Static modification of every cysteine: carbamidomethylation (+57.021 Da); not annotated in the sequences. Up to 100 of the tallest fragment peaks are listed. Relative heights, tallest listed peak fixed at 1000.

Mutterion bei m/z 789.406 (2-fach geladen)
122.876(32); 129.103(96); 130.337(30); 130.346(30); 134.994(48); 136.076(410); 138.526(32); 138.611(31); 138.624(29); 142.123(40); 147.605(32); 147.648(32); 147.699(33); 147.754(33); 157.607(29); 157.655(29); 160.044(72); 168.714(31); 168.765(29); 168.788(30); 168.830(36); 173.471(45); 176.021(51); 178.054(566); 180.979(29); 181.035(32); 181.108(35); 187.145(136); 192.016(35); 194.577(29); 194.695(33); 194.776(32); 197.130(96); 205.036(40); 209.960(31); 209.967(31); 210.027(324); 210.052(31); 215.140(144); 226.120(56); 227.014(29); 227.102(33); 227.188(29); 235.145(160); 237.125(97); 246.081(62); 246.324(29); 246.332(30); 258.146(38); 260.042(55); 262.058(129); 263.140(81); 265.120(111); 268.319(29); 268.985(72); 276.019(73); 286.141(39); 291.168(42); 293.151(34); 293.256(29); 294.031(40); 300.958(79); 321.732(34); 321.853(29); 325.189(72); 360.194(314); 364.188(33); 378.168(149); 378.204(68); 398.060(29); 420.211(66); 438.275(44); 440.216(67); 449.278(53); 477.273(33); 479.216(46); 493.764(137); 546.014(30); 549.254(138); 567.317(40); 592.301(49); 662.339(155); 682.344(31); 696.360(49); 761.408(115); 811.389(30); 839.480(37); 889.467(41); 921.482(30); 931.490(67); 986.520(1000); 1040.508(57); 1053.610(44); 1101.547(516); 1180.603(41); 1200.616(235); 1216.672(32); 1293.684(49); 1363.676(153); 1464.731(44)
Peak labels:
291.168: y3
420.211: y4
549.254: y5
662.339: y6
761.408: y7
889.467: y8
986.520: y9
493.764: y9 2+
1101.547: y10
1200.616: y11
1363.676: y12
682.344: y12 2+
1464.731: y13
215.140: b2
378.204: b3
477.273: b4
592.301: b5
129.103: y1-H2O
197.130: b2-H2O
360.194: b3-H2O
187.145: a2
449.278: a4
226.120: int. PQ
235.145: int. YV-CO
237.125: int. TY-CO
263.140: int. YV
265.120: int. TY
325.189: int. PQV
364.188: int. TYV
378.168: int. YVD
438.275: int. PQVI
440.216: int. VDPQ
479.216: int. TYVD
567.317: int. PQVIE
696.360: int. PQVIEE
136.076: Y immonium
Potential peptides:
1) ITYVDPQVIEESGK - high, 99%
PTMs: none; Calculated mass: 1576.7985 Da; Cleavages seen: 11 of 13; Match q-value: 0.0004; Stretches of unproven order: S12-K14

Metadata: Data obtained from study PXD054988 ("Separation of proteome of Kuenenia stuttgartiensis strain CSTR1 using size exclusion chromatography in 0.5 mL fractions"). Taxonomy: Candidatus Kuenenia stuttgartensis. Sample conditions: run type: fraction series; strain: CSTR1; material: cell extract; extract: size exclusion fraction F4 (0.5 mL); fraction: F4. Proteins were cut into peptides with trypsin. MS instrument: Orbitrap Fusion | fragmentation: HCD.